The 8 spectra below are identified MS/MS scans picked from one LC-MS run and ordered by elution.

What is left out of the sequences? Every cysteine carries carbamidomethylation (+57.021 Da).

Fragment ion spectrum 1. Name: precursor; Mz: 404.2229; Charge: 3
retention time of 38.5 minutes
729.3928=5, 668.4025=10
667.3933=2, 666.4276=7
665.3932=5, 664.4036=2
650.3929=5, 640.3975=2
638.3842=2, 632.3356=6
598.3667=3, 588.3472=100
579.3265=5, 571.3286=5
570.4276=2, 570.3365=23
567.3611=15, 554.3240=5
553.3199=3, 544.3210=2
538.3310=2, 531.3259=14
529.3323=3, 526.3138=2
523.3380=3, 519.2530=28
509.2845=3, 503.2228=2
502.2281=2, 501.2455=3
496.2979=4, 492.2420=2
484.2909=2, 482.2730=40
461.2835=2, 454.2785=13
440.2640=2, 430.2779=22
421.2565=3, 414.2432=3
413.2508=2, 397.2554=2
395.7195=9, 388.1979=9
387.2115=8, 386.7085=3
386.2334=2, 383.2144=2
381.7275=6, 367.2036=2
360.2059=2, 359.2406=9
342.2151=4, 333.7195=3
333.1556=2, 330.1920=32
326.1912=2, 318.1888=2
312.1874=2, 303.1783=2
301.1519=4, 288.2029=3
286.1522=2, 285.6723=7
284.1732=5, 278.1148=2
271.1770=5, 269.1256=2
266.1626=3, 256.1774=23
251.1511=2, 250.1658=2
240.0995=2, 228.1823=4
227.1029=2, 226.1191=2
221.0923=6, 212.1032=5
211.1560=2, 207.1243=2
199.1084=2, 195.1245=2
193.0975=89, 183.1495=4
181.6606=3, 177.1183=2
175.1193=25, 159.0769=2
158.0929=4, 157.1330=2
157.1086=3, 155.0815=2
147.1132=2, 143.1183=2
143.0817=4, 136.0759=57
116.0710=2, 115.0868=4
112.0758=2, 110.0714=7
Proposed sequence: RVPEPIDTQR, probability 99%
PTMs: none
Molecular formula: C51H87N17O17
Calculated monoisotopic mass: 1209.6466 Da
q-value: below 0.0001
Taxon: Mycobacterium tuberculosis
Observed mass: 1209.647 Da
Interpreted peaks: 482.2730 = b4; 519.2530 = y4; 175.1193 = y1; 256.1774 = b2; 454.2785 = a4; 632.3356 = y5; 729.3928 = y6; 579.3265 = b5; 228.1823 = a2; 158.0929 = y1-NH3; 157.1086 = y1-H2O; 501.2455 = y4-H2O; 303.1783 = y2; 286.1522 = y2-NH3; 177.1183 = b3++; 502.2281 = y4-NH3
Likely co-fragmented peptide: GYGTAALR (2+), giving 221.0923 = b2; 278.1148 = b3; 288.2029 = y2; 359.2406 = y3; 430.2779 = y4; 531.3259 = y5; 588.3472 = y6

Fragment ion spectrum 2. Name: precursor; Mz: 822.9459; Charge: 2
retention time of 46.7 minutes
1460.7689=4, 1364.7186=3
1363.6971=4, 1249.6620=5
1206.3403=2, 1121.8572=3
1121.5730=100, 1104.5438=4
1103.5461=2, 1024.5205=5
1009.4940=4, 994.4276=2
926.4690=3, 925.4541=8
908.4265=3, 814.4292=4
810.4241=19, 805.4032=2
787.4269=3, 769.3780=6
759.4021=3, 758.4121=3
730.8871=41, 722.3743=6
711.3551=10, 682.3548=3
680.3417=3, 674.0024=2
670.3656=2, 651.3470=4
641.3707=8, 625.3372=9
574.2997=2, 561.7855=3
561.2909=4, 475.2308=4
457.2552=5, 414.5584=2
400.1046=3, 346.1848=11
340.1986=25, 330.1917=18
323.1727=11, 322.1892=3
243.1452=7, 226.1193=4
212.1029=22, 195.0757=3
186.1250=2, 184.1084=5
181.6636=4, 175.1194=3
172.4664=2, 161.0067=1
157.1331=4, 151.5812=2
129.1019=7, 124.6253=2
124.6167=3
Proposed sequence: ALPNKPVDVHVEGNR, probability 99%
PTMs: none
Molecular formula: C71H117N23O22
Calculated monoisotopic mass: 1643.8744 Da
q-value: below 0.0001
Taxon: Mycobacterium tuberculosis
Observed mass: 1643.877 Da
Interpreted peaks: 1121.5730 = y10; 730.8871 = y13++; 340.1986 = PNK internal; 212.1029 = PN internal; 810.4241 = y7; 346.1848 = y3; 711.3551 = y6; 625.3372 = y11++; 925.4541 = y8; 243.1452 = NK internal; 722.3743 = y13-NH3++; 1024.5205 = y9; 184.1084 = PN-CO internal; 1249.6620 = y11; 561.2909 = y10++; 157.1331 = a2; 1104.5438 = y10-NH3; 814.4292 = prec-NH3++; 651.3470 = PNKPVD internal; 1460.7689 = y13; 475.2308 = y4; 175.1194 = y1; 682.3548 = y12++; 908.4265 = y8-NH3; 787.4269 = y14++; 574.2997 = y5

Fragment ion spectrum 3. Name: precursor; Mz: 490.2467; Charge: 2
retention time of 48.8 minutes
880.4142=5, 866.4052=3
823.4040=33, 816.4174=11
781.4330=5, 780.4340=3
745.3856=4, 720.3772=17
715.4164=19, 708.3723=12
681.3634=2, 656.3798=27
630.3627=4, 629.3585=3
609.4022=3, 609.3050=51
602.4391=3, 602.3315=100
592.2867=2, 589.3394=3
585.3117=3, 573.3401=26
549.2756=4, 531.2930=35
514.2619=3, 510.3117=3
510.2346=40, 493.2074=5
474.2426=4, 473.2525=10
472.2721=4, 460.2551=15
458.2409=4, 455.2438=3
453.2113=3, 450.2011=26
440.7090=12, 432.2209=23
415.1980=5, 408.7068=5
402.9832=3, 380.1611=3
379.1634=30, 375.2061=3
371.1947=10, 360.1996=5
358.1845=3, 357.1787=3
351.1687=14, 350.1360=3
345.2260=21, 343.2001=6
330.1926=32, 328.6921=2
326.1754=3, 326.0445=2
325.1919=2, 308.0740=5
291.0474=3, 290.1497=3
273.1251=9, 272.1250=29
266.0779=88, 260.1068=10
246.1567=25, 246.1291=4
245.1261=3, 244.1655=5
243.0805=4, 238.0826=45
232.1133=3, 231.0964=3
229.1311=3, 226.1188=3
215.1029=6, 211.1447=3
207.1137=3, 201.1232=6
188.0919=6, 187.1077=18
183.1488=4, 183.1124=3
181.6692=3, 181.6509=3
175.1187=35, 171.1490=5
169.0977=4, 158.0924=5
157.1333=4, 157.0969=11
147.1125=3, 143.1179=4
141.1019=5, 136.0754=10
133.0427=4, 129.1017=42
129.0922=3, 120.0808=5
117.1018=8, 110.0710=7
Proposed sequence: YADVGGELR, probability 90%
PTMs: none
Molecular formula: C42H66N12O15
Calculated monoisotopic mass: 978.4771 Da
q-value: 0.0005
Taxon: Mycobacterium tuberculosis
Observed mass: 978.479 Da
Interpreted peaks: 531.2930 = y5; 175.1187 = y1; 816.4174 = y8; 136.0754 = imm. Y; 158.0924 = y1-NH3; 408.7068 = y8++; 630.3627 = y6; 745.3856 = y7; 207.1137 = a2; 514.2619 = y5-NH3; 350.1360 = b3
Likely co-fragmented peptide: VCM(ox)IDGLR (2+), giving 260.1068 = b2; 345.2260 = y3; 460.2551 = y4; 573.3401 = y5; 720.3772 = y6

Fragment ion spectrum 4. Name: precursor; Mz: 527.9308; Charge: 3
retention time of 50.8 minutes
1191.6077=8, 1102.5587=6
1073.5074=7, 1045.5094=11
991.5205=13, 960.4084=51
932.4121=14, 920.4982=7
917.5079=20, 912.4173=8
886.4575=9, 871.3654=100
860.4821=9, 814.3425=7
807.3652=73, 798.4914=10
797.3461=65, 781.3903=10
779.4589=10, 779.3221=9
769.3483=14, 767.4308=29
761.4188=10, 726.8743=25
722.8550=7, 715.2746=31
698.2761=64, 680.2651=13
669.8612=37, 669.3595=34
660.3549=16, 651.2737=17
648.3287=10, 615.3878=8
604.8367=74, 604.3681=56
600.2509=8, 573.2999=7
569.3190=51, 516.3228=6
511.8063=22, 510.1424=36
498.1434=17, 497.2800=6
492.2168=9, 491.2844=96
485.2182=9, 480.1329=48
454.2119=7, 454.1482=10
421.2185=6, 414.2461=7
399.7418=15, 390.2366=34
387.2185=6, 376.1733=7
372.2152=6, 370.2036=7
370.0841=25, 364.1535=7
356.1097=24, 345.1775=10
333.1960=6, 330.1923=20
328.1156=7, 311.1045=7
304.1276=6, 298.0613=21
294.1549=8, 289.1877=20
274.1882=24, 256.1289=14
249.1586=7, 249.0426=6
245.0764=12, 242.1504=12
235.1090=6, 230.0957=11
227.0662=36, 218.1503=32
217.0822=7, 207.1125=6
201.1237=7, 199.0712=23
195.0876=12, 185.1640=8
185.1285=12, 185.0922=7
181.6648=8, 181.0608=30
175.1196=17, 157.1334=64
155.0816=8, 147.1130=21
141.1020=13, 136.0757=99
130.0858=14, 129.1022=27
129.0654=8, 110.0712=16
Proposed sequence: EDEADRVYITTAAK, probability 99%
PTMs: none
Molecular formula: C67H108N18O26
Calculated monoisotopic mass: 1580.7682 Da
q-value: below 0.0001
Taxon: Mycobacterium tuberculosis
Observed mass: 1580.771 Da
Interpreted peaks: 136.0757 = imm. Y; 491.2844 = y5; 604.8367 = y11++; 797.3461 = b7-H2O; 698.2761 = b6-H2O; 604.3681 = y6; 960.4084 = b8-H2O; 569.3190 = y10++; 669.8612 = y12++ isotope; 227.0662 = b2-H2O; 390.2366 = y4; 669.3595 = y12++; 218.1503 = y2; 767.4308 = y7; 129.1022 = y1-H2O; 726.8743 = y13++; 356.1097 = b3-H2O; 511.8063 = y9++; 147.1130 = y1; 289.1877 = y3; 660.3549 = y12-H2O++; 130.0858 = y1-NH3; 245.0764 = b2; 345.1775 = TTAA internal; 217.0822 = a2; 201.1237 = y2-NH3
Likely co-fragmented peptide: AIGVDDYM(ox)R (2+), giving 175.1196 = y1; 185.1285 = b2; 242.1504 = b3; 485.2182 = y3; 715.2746 = y5; 814.3425 = y6; 871.3654 = y7

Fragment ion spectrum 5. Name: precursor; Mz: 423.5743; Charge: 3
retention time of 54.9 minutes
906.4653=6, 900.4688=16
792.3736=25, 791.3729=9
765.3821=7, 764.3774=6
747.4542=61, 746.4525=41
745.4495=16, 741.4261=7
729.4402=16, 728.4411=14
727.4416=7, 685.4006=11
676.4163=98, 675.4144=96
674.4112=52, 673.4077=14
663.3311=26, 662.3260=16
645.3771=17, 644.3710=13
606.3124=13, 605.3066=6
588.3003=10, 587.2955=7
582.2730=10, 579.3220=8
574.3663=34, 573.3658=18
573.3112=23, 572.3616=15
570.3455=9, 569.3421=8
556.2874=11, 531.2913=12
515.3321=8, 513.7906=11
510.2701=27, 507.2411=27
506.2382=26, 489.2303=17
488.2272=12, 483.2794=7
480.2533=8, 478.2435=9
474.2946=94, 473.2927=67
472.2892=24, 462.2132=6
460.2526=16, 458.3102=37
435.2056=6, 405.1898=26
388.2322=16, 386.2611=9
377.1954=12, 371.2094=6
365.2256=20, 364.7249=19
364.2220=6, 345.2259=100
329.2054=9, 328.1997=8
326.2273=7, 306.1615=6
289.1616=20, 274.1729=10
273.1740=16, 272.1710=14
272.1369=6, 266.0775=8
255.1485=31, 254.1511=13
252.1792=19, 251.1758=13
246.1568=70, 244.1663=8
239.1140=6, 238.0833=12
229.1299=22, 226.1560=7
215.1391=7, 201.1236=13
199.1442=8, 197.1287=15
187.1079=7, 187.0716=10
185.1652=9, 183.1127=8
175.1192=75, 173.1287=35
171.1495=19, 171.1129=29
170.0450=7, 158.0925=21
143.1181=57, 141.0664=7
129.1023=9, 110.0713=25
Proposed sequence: VVGIGGGGVNAVNR, probability 90%
PTMs: none
Molecular formula: C53H93N19O17
Calculated monoisotopic mass: 1267.6997 Da
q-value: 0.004
Taxon: Mycobacterium tuberculosis
Observed mass: 1267.701 Da
Interpreted peaks: 175.1192 = y1; 573.3112 = y5; 158.0925 = y1-NH3; 289.1616 = y2; 171.1495 = a2; 900.4688 = y10; 388.2322 = y3; 556.2874 = y5-NH3; 579.3220 = b8-H2O; 199.1442 = b2; 371.2094 = y3-NH3; 272.1369 = y2-NH3

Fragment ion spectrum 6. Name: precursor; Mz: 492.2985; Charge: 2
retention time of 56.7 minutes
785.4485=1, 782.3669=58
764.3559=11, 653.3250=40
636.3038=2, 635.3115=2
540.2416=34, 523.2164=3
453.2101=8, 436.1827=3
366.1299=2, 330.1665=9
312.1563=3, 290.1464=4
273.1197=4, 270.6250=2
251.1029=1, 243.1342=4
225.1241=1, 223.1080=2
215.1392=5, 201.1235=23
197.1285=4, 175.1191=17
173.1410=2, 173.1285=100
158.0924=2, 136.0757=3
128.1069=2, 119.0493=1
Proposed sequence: VVEIAPTVR, probability 90%
PTMs: none
Molecular formula: C44H78N12O13
Calculated monoisotopic mass: 982.5811 Da
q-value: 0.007
Taxon: Mycobacterium tuberculosis
Observed mass: 982.582 Da
Interpreted peaks: 175.1191 = y1; 158.0924 = y1-NH3; 785.4485 = y7
Likely co-fragmented peptide: SLELSYDR (2+), giving 201.1235 = b2; 290.1464 = y2; 330.1665 = b3; 453.2101 = y3; 540.2416 = y4; 653.3250 = y5; 782.3669 = y6

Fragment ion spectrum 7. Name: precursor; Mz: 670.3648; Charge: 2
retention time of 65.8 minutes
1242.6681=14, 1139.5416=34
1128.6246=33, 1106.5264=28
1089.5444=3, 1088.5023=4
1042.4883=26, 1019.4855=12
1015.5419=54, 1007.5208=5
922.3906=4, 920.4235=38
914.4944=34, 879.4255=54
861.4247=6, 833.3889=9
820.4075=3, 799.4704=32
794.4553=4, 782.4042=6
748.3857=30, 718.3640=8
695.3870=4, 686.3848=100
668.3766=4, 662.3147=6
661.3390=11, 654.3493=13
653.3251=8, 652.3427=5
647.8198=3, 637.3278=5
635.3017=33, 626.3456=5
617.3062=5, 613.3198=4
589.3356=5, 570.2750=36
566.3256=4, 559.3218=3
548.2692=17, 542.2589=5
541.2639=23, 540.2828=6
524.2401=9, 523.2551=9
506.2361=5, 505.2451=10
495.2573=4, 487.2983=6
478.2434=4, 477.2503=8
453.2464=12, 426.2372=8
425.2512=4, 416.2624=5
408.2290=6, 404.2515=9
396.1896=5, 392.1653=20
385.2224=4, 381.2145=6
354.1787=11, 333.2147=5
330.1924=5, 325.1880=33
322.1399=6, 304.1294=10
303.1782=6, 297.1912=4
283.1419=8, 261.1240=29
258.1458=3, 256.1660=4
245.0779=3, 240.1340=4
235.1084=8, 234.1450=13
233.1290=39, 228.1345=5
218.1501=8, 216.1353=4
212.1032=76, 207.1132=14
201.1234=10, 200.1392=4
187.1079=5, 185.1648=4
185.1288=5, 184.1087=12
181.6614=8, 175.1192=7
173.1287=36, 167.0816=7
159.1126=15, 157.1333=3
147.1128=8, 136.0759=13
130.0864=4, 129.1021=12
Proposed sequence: PNLTDLPGQAVSK, probability 99%
PTMs: none
Molecular formula: C58H98N16O20
Calculated monoisotopic mass: 1338.7143 Da
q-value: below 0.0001
Taxon: Mycobacterium tuberculosis
Observed mass: 1338.715 Da
Interpreted peaks: 686.3848 = y7; 212.1032 = b2; 1015.5419 = y10; 914.4944 = y9; 325.1880 = b3; 1128.6246 = y11; 799.4704 = y8; 541.2639 = b5; 1242.6681 = y12; 654.3493 = b6; 234.1450 = y2; 453.2464 = PGQAV internal; 184.1087 = a2; 129.1021 = y1-H2O; 354.1787 = PGQA internal; 523.2551 = b5-H2O; 404.2515 = y4; 524.2401 = b5-NH3; 147.1128 = y1; 426.2372 = b4; 283.1419 = PGQ internal; 408.2290 = b4-H2O; 540.2828 = PGQAVS internal; 1007.5208 = b10; 637.3278 = b6-NH3; 333.2147 = y3; 589.3356 = y6; 240.1340 = AVS-H2O internal; 216.1353 = y2-H2O; 297.1912 = a3; 668.3766 = y7-H2O; 130.0864 = y1-NH3; 613.3198 = y12-NH3++; 258.1458 = AVS internal

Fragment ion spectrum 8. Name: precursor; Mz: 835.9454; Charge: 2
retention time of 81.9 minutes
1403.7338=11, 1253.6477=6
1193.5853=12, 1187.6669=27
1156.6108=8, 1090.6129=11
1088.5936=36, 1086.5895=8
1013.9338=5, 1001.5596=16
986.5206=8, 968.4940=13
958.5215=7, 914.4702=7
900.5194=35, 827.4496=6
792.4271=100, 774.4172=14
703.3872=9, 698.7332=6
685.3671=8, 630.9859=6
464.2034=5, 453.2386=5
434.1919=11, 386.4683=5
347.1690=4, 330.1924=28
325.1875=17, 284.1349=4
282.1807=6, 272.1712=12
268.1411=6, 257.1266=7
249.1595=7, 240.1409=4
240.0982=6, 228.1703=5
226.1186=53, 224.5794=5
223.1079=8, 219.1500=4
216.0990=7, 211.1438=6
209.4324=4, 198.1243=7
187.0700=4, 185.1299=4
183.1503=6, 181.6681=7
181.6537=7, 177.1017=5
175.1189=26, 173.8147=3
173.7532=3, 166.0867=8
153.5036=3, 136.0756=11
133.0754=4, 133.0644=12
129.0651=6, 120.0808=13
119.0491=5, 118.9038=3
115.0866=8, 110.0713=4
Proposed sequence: (pyro)-QRPIPQPWPSPASAR, probability 90%
PTMs: cyclisation to pyroglutamate on the N-terminus
Molecular formula: C76H115N23O20
Calculated monoisotopic mass: 1669.8689 Da
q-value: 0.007
Taxon: Mycobacterium tuberculosis
Observed mass: 1669.876 Da
Interpreted peaks: 175.1189 = y1; 968.4940 = y9; 1403.7338 = y13; 703.3872 = b6; 685.3671 = y7; 986.5206 = b8; 958.5215 = a8; 268.1411 = b2; 240.1409 = a2

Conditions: Sampled organism(s): Mycobacterium tuberculosis H37Rv. Digestion was done with trypsin. Instrument used: Orbitrap Eclipse.